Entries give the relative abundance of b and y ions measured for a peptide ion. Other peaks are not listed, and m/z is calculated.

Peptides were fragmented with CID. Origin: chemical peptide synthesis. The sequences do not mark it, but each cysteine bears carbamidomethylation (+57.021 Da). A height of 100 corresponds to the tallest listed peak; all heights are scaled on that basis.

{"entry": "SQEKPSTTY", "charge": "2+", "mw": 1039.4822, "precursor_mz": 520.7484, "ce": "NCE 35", "mz": [182.08,216.10,237.12,283.13,329.16,345.14,379.69,384.18,430.21,471.21,473.24,477.23,568.26,570.29,657.32,696.36,758.37,825.40,859.42,953.46], "intensity": [24,45,2,25,1,22,1,3,41,1,12,5,33,1,5,29,32,100,52,1], "label": ["y1","b2","b4++","y2","b6++","b3","b7++","y3","b8++","y4","b4","y8++","y5","b5","b6","y6","b7","y7","b8","y8"]}

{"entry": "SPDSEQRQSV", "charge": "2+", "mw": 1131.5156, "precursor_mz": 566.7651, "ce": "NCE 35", "mz": [185.09,205.12,300.12,333.18,373.69,387.15,400.68,417.21,464.71,474.72,489.28,508.23,516.19,523.25,617.34,644.25,746.38,800.35,833.41,928.41,948.44,1015.44,1045.49], "intensity": [10,22,37,7,1,16,6,2,54,10,64,100,36,83,70,24,35,23,53,56,40,4,1], "label": ["b2","y2","b3","y3","y6++","b4","b7++","y7++","b8++","y8++","y4","b9++","b5","y9++","y5","b6","y6","b7","y7","b8","y8","b9","y9"]}

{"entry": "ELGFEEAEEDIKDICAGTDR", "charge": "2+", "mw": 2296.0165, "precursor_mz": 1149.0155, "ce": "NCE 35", "mz": [391.19,447.22,448.22,519.25,576.27,632.30,679.28,695.82,705.31,753.34,761.35,776.35,792.37,796.86,861.39,905.39,907.39,925.41,925.91,999.44,1004.45,1027.95,1034.43,1035.49,1084.49,1148.57,1149.46,1262.54,1263.60,1390.64,1392.64,1505.66,1521.68,1592.72,1618.75,1721.76,1778.78,1849.82,1850.81], "intensity": [2,2,15,17,5,1,59,3,8,2,4,13,100,7,22,12,94,4,4,17,10,10,15,74,20,1,3,12,53,2,23,31,16,9,17,4,2,1,7], "label": ["y3","b4","y4","y5","b5","y11++","y6","b12++","b6","b13++","y13++","b7","y7","y14++","y15++","b8","y8","b16++","y16++","y17++","b18++","y18++","b9","y9","y19++","y10","b10","b11","y11","b12","y12","b13","y13","y14","b14","y15","b15","b16","y16"]}

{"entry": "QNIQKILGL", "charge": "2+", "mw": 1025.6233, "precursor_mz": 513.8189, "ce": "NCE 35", "mz": [189.12,243.11,302.21,306.68,336.23,356.19,363.22,392.77,415.29,419.76,448.27,484.25,543.39,612.35,671.45,725.43,784.53,838.51,895.54,898.57], "intensity": [74,18,54,1,1,28,6,24,13,28,25,16,100,6,70,36,37,62,7,3], "label": ["y2","b2","y3","b5++","y6++","b3","b6++","y7++","y4","b7++","b8++","b4","y5","b5","y6","b6","y7","b7","b8","y8"]}

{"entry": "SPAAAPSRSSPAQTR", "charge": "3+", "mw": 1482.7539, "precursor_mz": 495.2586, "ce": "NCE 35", "mz": [175.12,185.09,238.13,256.13,276.17,286.66,327.17,330.18,369.70,373.69,398.20,404.23,413.21,451.74,456.73,475.26,505.26,540.78,543.79,572.32,579.30,582.29,604.80,614.82,650.34,655.33,659.35,698.87,738.39,746.38,825.42,912.45], "intensity": [1,11,8,17,1,4,15,1,1,1,22,1,1,1,7,1,1,1,89,9,100,1,1,63,80,1,1,3,1,1,1,1], "label": ["y1","b2","y4++","b3","y2","y5++","b4","y6++","b8++","y7++","b5","y3","b9++","y8++","b10++","y4","b11++","b12++","y10++","y5","y11++","b7","b13++","y12++","y13++","b14++","y6","y14++","b8","y7","b9","b10"]}

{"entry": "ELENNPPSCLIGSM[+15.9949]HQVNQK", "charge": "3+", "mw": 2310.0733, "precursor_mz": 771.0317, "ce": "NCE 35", "mz": [243.13,275.17,372.18,377.20,389.21,486.22,488.28,494.24,522.75,579.29,600.26,616.34,635.83,697.32,715.85,753.40,759.36,807.89,848.38,856.42,881.40,900.44,913.44,961.94,970.46,987.47,1034.98,1044.49,1082.99,1091.52,1154.51,1267.60,1324.62,1411.65], "intensity": [1,1,1,1,1,2,1,1,3,2,5,1,2,1,1,12,24,5,2,100,1,1,14,1,5,1,6,1,1,1,1,1,1,1], "label": ["b2","y2","b3","y6++","y3","b4","y4","y8++","y9++","y10++","b5","y5","y11++","b6","y12++","y6","y13++","y14++","b15++","y15++","b8","y7","y16++","b17++","y17++","y8","y18++","y9","b19++","y19++","b10","b11","b12","b13"]}

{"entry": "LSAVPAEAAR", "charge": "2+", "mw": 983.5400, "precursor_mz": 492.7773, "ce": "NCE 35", "mz": [175.12,201.12,246.16,259.14,272.16,307.67,317.19,357.20,371.23,392.72,436.24,446.24,468.28,517.27,539.32,614.33,668.36,713.39,739.40,784.43,810.44,871.46], "intensity": [1,3,1,1,8,4,1,2,36,1,1,1,1,1,1,100,1,5,1,11,1,1], "label": ["y1","b2","y2","y5++","b3","y6++","y3","y7++","b4","y8++","y9++","y4","b5","y5","b6","y6","b7","y7","b8","y8","b9","y9"]}

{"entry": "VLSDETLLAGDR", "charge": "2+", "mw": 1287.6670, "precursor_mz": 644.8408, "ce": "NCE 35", "mz": [213.16,290.15,300.19,347.17,415.22,418.20,437.74,495.25,531.29,538.76,544.26,595.31,645.31,745.42,758.39,871.48,874.46,942.51,989.49,999.54,1076.52,1114.56,1189.61], "intensity": [12,3,3,38,5,60,1,1,49,6,8,8,1,26,19,26,12,23,13,3,100,3,2], "label": ["b2","y2","b3","y3","b4","y4","y8++","y9++","y5","y10++","b5","y11++","b6","y7","b7","b8","y8","b9","y9","b10","y10","b11","y11"]}